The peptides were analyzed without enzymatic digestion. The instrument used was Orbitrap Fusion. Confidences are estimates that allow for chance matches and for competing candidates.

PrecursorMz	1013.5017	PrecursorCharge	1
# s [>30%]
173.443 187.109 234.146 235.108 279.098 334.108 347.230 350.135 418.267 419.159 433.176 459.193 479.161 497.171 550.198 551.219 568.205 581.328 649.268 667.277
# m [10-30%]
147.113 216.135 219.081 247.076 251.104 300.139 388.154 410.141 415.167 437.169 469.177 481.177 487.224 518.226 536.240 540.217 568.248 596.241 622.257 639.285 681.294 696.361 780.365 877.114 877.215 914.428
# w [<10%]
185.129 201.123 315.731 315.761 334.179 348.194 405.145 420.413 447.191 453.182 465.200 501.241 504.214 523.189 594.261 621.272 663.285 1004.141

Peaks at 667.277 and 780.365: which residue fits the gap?
With a residue mass of 113.084, leucine or isoleucine (L/I) matches the gap of 113.088.

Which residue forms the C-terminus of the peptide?
K (lysine).

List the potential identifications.
VSMDYAISK
Reliability: 99%

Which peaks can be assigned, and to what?
- 147.113: y1
- 187.109: b2
- 216.135: y2-18
- 234.146: y2
- 334.108: int. SMD
- 347.230: y3
- 348.194: int. YAI
- 350.135: int. DYA
- 410.141: int. MDY
- 415.167: b4-18
- 418.267: y4
- 433.176: b4
- 481.177: int. MDYA
- 497.171: int. SMDY
- 568.248: a5
- 581.328: y5
- 596.241: b5
- 639.285: a6
- 649.268: b6-18
- 667.277: b6
- 696.361: y6
- 780.365: b7
- 914.428: y8